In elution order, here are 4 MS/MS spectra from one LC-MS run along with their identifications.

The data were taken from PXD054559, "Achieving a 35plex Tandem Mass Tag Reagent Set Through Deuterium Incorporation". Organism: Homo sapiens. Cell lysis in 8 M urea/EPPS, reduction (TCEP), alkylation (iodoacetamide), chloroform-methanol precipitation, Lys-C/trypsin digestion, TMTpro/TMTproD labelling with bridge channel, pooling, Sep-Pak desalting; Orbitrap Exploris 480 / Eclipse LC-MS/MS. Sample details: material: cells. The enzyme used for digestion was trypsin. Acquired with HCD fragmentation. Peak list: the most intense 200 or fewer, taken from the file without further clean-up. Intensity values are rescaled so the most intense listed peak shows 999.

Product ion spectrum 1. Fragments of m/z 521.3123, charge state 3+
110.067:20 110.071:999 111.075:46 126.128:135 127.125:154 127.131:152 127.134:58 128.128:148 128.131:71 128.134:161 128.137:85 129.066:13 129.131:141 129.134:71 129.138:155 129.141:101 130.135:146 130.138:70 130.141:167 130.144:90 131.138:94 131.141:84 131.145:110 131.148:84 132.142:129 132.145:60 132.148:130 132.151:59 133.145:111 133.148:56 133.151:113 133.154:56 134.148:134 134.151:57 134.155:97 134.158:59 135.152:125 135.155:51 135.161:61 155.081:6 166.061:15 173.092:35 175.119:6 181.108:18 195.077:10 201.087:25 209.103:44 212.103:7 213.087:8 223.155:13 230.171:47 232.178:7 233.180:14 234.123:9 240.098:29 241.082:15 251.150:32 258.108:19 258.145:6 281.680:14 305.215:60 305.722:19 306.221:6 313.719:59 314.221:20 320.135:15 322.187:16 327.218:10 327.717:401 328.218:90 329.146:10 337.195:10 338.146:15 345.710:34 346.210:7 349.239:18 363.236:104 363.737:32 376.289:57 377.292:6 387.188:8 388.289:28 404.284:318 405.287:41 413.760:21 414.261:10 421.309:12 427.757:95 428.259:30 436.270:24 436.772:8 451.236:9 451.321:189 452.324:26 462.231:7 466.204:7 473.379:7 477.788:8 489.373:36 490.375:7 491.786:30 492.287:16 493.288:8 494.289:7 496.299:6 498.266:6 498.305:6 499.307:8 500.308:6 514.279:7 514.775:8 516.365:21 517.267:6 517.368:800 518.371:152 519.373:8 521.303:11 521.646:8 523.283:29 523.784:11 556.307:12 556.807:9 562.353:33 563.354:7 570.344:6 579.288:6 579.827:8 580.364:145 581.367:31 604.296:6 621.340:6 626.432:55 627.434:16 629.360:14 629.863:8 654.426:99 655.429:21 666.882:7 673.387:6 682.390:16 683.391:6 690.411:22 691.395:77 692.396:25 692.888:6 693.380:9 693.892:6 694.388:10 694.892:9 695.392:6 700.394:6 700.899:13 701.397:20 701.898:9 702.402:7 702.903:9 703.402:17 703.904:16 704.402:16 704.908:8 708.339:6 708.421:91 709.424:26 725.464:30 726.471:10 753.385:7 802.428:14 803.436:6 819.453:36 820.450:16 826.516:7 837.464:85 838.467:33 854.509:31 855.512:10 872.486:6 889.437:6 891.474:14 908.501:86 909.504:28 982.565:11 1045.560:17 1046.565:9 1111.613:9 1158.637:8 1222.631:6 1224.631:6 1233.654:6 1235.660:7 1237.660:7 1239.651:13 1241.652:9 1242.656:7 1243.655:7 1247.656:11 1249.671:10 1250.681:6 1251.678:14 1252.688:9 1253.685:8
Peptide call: [+304.2071]-VLHAEQEK[+304.2071] [99%]
Modifications: a TMTpro tag on the N-terminus and a TMTpro tag on K8
Annotation: 110.071 is immonium H; 111.075 is immonium H isotope; 126.128 is reporter; 127.125 is reporter; 127.131 is reporter; 127.134 is reporter; 128.128 is reporter; 128.131 is reporter; 128.134 is reporter; 128.137 is reporter; 129.131 is reporter; 129.134 is reporter; 129.138 is reporter; 129.141 is reporter; 130.135 is reporter; 130.138 is reporter; 130.141 is reporter; 130.144 is reporter; 131.138 is reporter; 131.141 is reporter; 131.145 is reporter; 131.148 is reporter; 132.142 is reporter; 132.145 is reporter; 132.148 is reporter; 132.151 is reporter; 133.145 is reporter; 133.148 is reporter; 133.151 is reporter; 133.154 is reporter; 134.148 is reporter; 134.151 is reporter; 134.155 is reporter; 134.158 is reporter; 135.152 is reporter; 135.155 is reporter; 135.161 is reporter; 173.092 is internal AE-CO; 181.108 is internal HA-CO; 201.087 is internal AE; 209.103 is internal HA; 223.155 is internal LH-CO; 240.098 is internal EQ-H2O; 251.150 is internal LH; 258.108 is internal EQ; 281.680 is y2-H2O²⁺; 305.215 is intact tag; 306.221 is intact tag isotope; 320.135 is internal HAE-H2O; 322.187 is internal LHA; 327.717 is b3²⁺; 328.218 is b3²⁺ isotope; 329.146 is internal AEQ; 338.146 is internal HAE; 345.710 is y3-H2O²⁺; 346.210 is y3-H2O²⁺ isotope; 363.236 is b4²⁺; 363.737 is b4²⁺ isotope; 376.289 is a1; 377.292 is a1 isotope; 404.284 is b1; 405.287 is b1 isotope; 427.757 is b5²⁺; 428.259 is b5²⁺ isotope; 451.321 is y1; 452.324 is y1 isotope; 466.204 is internal HAEQ; 489.373 is a2; 490.375 is a2 isotope; 491.786 is b6²⁺; 492.287 is b6²⁺ isotope; 514.279 is y6-H2O²⁺; 514.775 is y6-NH3²⁺; 517.368 is b2; 518.371 is b2 isotope; 519.373 is b2 2nd isotope; 523.283 is y6²⁺; 523.784 is y6²⁺ isotope; 556.307 is b7²⁺; 556.807 is b7²⁺ isotope; 562.353 is y2-H2O; 563.354 is y2-H2O isotope; 579.827 is y7²⁺; 580.364 is y2; 581.367 is y2 isotope; 626.432 is a3; 627.434 is a3 isotope; 654.426 is b3; 655.429 is b3 isotope; 690.411 is y3-H2O; 691.395 is y3-NH3; 692.396 is y3-NH3 isotope; 708.421 is y3; 709.424 is y3 isotope; 725.464 is b4; 726.471 is b4 isotope; 819.453 is y4-H2O; 820.450 is y4-H2O isotope; 826.516 is a5; 837.464 is y4; 838.467 is y4 isotope; 854.509 is b5; 855.512 is b5 isotope; 891.474 is y5-NH3; 908.501 is y5; 909.504 is y5 isotope; 982.565 is b6; 1045.560 is y6; 1046.565 is y6 isotope; 1111.613 is b7; 1158.637 is y7

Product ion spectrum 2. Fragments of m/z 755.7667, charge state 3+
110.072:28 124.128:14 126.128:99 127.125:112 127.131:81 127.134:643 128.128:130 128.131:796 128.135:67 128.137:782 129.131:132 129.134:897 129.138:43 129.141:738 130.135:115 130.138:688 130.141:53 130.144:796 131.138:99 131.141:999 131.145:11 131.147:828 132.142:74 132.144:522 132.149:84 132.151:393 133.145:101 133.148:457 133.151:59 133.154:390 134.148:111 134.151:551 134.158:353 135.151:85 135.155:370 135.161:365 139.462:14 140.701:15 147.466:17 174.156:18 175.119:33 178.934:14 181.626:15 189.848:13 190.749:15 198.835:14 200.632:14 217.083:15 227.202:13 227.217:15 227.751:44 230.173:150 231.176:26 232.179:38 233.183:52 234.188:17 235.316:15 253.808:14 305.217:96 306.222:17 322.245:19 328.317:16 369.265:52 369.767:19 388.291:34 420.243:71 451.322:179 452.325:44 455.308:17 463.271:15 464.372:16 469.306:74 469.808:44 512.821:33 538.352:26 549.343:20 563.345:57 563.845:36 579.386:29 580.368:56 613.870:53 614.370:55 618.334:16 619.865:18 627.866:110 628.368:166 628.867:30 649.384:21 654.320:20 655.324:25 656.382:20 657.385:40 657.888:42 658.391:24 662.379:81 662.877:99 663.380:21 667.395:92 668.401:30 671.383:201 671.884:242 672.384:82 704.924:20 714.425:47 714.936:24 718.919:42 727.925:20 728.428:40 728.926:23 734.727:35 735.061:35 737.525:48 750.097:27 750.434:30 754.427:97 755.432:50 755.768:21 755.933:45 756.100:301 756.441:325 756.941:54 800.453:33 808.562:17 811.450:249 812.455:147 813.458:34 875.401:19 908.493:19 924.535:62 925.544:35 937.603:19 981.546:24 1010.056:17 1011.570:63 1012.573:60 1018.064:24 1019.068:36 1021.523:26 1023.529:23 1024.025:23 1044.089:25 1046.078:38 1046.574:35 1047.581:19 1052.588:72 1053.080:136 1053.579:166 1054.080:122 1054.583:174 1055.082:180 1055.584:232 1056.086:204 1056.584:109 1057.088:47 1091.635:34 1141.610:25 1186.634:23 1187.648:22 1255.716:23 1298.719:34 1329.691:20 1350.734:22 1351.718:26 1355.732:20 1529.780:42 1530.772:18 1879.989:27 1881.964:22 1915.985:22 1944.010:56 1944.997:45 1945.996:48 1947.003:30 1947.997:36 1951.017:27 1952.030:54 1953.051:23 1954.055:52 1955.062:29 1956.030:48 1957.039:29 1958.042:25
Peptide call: [+304.2071]-K[+304.2071]AESTESIGSSEK[+304.2071] [99%]
Modifications: a TMTpro tag on the N-terminus, a TMTpro tag on K1 and a TMTpro tag on K13
Annotation: 126.128 is reporter; 127.125 is reporter; 127.131 is reporter; 127.134 is reporter; 128.128 is reporter; 128.131 is reporter; 128.135 is reporter; 128.137 is reporter; 129.131 is reporter; 129.134 is reporter; 129.138 is reporter; 129.141 is reporter; 130.135 is reporter; 130.138 is reporter; 130.141 is reporter; 130.144 is reporter; 131.138 is reporter; 131.141 is reporter; 131.145 is reporter; 131.147 is reporter; 132.142 is reporter; 132.144 is reporter; 132.149 is reporter; 132.151 is reporter; 133.145 is reporter; 133.148 is reporter; 133.151 is reporter; 133.154 is reporter; 134.148 is reporter; 134.151 is reporter; 134.158 is reporter; 135.151 is reporter; 135.155 is reporter; 135.161 is reporter; 305.217 is intact tag; 306.222 is intact tag isotope; 369.265 is b1²⁺; 369.767 is b1²⁺ isotope; 451.322 is y1; 452.325 is y1 isotope; 469.306 is b3²⁺; 469.808 is b3²⁺ isotope; 512.821 is b4²⁺; 563.345 is b5²⁺; 563.845 is b5²⁺ isotope; 580.368 is y2; 627.866 is b6²⁺; 628.368 is b6²⁺ isotope; 628.867 is b6²⁺ 2nd isotope; 649.384 is y3-H2O; 662.379 is b7-H2O²⁺; 662.877 is b7-NH3²⁺; 663.380 is b7-NH3²⁺ isotope; 667.395 is y3; 668.401 is y3 isotope; 671.383 is b7²⁺; 671.884 is b7²⁺ isotope; 672.384 is b7²⁺ 2nd isotope; 718.919 is b8-H2O²⁺; 727.925 is b8²⁺; 737.525 is b1; 750.097 is precursor-NH3³⁺; 750.434 is precursor-NH3³⁺ isotope; 755.768 is precursor³⁺; 808.562 is b2; 811.450 is y5; 812.455 is y5 isotope; 813.458 is y5 2nd isotope; 924.535 is y6; 925.544 is y6 isotope; 937.603 is b3; 1011.570 is y7; 1012.573 is y7 isotope

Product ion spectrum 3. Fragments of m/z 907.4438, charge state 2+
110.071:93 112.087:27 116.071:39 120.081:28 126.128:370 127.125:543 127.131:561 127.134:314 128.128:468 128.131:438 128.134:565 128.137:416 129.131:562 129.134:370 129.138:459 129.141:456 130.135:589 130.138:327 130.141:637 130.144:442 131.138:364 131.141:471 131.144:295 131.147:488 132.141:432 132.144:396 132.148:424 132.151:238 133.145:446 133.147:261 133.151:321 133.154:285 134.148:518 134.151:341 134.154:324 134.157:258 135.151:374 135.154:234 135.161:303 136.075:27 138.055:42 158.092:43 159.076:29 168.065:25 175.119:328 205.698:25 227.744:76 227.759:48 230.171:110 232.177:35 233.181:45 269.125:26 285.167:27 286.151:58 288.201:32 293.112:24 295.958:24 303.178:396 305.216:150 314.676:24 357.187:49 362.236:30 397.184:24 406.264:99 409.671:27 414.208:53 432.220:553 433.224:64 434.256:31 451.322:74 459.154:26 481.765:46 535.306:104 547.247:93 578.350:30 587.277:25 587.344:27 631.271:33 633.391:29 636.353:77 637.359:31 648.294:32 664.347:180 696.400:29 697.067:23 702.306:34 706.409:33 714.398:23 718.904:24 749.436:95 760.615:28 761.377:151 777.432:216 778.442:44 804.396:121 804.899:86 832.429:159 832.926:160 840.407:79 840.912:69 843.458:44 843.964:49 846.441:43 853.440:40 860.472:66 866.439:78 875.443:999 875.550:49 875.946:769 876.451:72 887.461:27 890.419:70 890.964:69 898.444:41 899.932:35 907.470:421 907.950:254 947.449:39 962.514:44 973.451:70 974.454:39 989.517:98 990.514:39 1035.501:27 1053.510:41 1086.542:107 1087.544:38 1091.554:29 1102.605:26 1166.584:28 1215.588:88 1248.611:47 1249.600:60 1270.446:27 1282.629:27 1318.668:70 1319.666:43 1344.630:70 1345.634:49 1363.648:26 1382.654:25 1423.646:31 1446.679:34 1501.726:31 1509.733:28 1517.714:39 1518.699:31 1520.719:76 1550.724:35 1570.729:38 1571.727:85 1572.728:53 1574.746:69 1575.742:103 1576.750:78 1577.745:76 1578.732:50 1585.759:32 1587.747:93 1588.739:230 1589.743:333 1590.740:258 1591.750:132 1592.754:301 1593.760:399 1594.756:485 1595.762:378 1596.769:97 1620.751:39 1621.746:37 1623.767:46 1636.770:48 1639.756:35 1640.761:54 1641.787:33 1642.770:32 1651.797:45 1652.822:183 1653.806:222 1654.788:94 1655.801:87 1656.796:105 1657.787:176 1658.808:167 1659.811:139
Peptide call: [+304.2071]-TEELM[+15.9949]ELTDEQR [99%]
Modifications: a TMTpro tag on the N-terminus and oxidation on M5
Annotation: 112.087 is immonium R-NH3; 126.128 is reporter; 127.125 is reporter; 127.131 is reporter; 127.134 is reporter; 128.128 is reporter; 128.131 is reporter; 128.134 is reporter; 128.137 is reporter; 129.131 is reporter; 129.134 is reporter; 129.138 is reporter; 129.141 is reporter; 130.135 is reporter; 130.138 is reporter; 130.141 is reporter; 130.144 is reporter; 131.138 is reporter; 131.141 is reporter; 131.144 is reporter; 131.147 is reporter; 132.141 is reporter; 132.144 is reporter; 132.148 is reporter; 132.151 is reporter; 133.145 is reporter; 133.147 is reporter; 133.151 is reporter; 133.154 is reporter; 134.148 is reporter; 134.151 is reporter; 134.154 is reporter; 134.157 is reporter; 135.151 is reporter; 135.154 is reporter; 135.161 is reporter; 158.092 is y1-NH3; 175.119 is y1; 285.167 is y2-H2O; 286.151 is y2-NH3; 303.178 is y2; 305.216 is intact tag; 406.264 is b1; 414.208 is y3-H2O; 432.220 is y3; 433.224 is y3 isotope; 535.306 is b2; 547.247 is y4; 631.271 is y5-NH3; 636.353 is a3; 637.359 is a3 isotope; 648.294 is y5; 664.347 is b3; 749.436 is a4; 761.377 is y6; 777.432 is b4; 778.442 is b4 isotope; 860.472 is b5-CH4SO; 875.443 is precursor-CH4SO²⁺; 875.946 is precursor-CH4SO²⁺ isotope; 876.451 is precursor-CH4SO²⁺ 2nd isotope; 890.419 is y7; 898.444 is precursor-H2O²⁺; 989.517 is b6-CH4SO; 990.514 is b6-CH4SO isotope; 1035.501 is b6-H2O; 1053.510 is b6; 1086.542 is y9-CH4SO; 1087.544 is y9-CH4SO isotope; 1166.584 is b7; 1215.588 is y10-CH4SO; 1318.668 is b9-CH4SO; 1319.666 is b9-CH4SO isotope; 1344.630 is y11-CH4SO; 1345.634 is y11-CH4SO isotope; 1639.756 is b11; 1640.761 is b11 isotope

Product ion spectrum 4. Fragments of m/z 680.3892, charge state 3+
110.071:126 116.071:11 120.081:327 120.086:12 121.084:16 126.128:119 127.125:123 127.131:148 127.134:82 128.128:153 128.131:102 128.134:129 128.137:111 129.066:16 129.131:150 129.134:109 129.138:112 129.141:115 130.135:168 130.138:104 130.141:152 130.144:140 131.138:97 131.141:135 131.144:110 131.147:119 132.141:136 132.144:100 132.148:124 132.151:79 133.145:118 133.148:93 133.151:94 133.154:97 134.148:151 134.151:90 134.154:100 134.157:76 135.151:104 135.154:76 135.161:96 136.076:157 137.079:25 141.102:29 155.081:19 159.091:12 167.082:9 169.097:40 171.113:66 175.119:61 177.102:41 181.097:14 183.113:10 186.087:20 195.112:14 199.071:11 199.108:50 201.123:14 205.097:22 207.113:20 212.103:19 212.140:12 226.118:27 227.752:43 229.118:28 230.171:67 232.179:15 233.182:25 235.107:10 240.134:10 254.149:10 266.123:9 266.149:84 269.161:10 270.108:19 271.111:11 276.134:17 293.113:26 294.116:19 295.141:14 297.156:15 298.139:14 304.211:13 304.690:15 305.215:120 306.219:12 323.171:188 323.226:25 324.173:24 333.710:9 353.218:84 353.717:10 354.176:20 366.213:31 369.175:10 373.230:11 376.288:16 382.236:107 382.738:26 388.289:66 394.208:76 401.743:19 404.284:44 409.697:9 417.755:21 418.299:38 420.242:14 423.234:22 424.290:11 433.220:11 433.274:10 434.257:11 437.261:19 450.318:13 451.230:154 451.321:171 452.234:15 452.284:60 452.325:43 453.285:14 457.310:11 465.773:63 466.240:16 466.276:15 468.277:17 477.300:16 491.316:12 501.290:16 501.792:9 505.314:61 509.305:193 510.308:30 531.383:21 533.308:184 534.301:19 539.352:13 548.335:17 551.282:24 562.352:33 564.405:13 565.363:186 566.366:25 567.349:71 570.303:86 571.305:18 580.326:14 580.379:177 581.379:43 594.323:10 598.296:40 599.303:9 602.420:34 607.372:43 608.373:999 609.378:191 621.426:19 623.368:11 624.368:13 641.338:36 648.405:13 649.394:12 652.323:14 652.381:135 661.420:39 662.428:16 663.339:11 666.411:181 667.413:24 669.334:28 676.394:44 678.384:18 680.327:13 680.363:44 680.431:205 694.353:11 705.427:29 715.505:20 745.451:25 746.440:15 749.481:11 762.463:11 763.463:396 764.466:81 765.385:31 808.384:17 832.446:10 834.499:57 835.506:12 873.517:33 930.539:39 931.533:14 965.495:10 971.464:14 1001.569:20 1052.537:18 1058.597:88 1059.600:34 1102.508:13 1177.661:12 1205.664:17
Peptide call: [+304.2071]-FGVPPAGAGFAPTNK[+304.2071] [99%]
Modifications: a TMTpro tag on the N-terminus and a TMTpro tag on K15
Annotation: 120.081 is immonium F; 121.084 is immonium F isotope; 126.128 is reporter; 127.125 is reporter; 127.131 is reporter; 127.134 is reporter; 128.128 is reporter; 128.131 is reporter; 128.134 is reporter; 128.137 is reporter; 129.066 is internal AG; 129.131 is reporter; 129.134 is reporter; 129.138 is reporter; 129.141 is reporter; 130.135 is reporter; 130.138 is reporter; 130.141 is reporter; 130.144 is reporter; 131.138 is reporter; 131.141 is reporter; 131.144 is reporter; 131.147 is reporter; 132.141 is reporter; 132.144 is reporter; 132.148 is reporter; 132.151 is reporter; 133.145 is reporter; 133.148 is reporter; 133.151 is reporter; 133.154 is reporter; 134.148 is reporter; 134.151 is reporter; 134.154 is reporter; 134.157 is reporter; 135.151 is reporter; 135.154 is reporter; 135.161 is reporter; 141.102 is internal PA-CO; 169.097 is internal PA; 171.113 is internal PT-CO; 177.102 is internal GF-CO; 181.097 is internal PT-H2O; 186.087 is internal GAG; 195.112 is internal PP; 199.108 is internal PT; 205.097 is internal GF; 226.118 is internal PAG; 254.149 is internal GVP; 266.149 is internal PPA; 276.134 is internal AGF; 297.156 is internal PAGA; 305.215 is intact tag; 306.219 is intact tag isotope; 323.171 is internal PPAG; 324.173 is internal PPAG isotope; 333.710 is y3²⁺; 354.176 is internal PAGAG; 373.230 is y4-H2O²⁺; 382.236 is y4²⁺; 382.738 is y4²⁺ isotope; 394.208 is internal PPAGA; 417.755 is y5²⁺; 424.290 is a1; 451.230 is internal PPAGAG; 451.321 is y1; 452.234 is internal PPAGAG isotope; 452.284 is b1; 452.325 is y1 isotope; 453.285 is b1 isotope; 509.305 is b2; 510.308 is b2 isotope; 548.335 is y2-NH3; 565.363 is y2; 566.366 is y2 isotope; 580.379 is a3; 581.379 is a3 isotope; 608.373 is b3; 609.378 is b3 isotope; 648.405 is y3-H2O; 666.411 is y3; 667.413 is y3 isotope; 705.427 is b4; 745.451 is y4-H2O; 746.440 is y4-NH3; 763.463 is y4; 764.466 is y4 isotope; 834.499 is y5; 835.506 is y5 isotope; 873.517 is b6; 930.539 is b7; 1001.569 is b8; 1058.597 is b9; 1059.600 is b9 isotope; 1205.664 is b10